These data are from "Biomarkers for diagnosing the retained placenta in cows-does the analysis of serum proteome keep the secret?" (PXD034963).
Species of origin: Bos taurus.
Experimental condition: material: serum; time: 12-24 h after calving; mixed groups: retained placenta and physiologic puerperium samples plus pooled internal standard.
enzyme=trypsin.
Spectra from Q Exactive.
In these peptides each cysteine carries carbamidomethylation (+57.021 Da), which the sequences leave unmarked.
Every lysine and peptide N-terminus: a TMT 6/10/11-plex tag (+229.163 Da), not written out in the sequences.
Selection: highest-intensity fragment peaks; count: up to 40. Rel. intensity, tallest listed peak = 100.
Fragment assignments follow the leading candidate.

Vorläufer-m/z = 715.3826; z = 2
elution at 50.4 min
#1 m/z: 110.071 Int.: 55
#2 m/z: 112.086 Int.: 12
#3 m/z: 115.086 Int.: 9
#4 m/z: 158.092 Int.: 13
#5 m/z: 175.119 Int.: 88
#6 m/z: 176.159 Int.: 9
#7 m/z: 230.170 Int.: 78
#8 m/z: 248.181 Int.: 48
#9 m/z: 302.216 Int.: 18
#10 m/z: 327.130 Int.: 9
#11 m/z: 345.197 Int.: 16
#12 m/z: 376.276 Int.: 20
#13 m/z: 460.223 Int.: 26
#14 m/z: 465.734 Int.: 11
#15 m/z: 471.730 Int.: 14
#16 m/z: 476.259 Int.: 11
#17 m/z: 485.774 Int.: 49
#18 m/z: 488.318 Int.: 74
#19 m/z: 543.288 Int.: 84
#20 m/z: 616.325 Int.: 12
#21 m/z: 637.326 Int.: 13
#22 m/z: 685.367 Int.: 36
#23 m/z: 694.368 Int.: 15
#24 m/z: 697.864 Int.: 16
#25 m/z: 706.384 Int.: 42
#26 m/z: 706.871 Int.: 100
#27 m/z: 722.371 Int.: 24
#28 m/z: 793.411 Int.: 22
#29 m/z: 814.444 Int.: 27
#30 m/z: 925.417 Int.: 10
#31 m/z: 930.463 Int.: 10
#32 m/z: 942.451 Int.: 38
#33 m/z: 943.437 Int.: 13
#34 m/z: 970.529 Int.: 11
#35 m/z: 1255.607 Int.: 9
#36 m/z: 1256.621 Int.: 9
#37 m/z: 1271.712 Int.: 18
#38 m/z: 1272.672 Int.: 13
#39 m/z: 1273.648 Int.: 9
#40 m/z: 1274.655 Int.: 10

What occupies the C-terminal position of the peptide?
R (arginine).

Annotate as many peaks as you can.
175.119 is y1 +R, 488.318 is y4 +LSL, 814.444 is y7 +PND, 485.774 is y8 2+ +R, 543.288 is y9 2+ +D, 345.197 is b1 +D, 460.223 is b2 +D, 616.325 is b3 +R, 942.451 is b6 +PND, 471.730 is b6 2+, 158.092 is y1-NH3, 925.417 is b6-NH3, 706.384 is p-H2O 2+, 706.871 is p-NH3 2+, 327.130 is int PND, 112.086 is imm. R-NH3, 230.170 is intact tag

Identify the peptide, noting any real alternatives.
#1 DDRPNDLSLR	99%

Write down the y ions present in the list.
y1, y4, y7, y8 and y9.

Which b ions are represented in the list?
b1, b2, b3 and b6.

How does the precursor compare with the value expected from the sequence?
With a calculated m/z of 715.3835, the error comes to -1.2 ppm.

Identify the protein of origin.
Afamin (AFM, G3MYZ3), residues 320 to 329.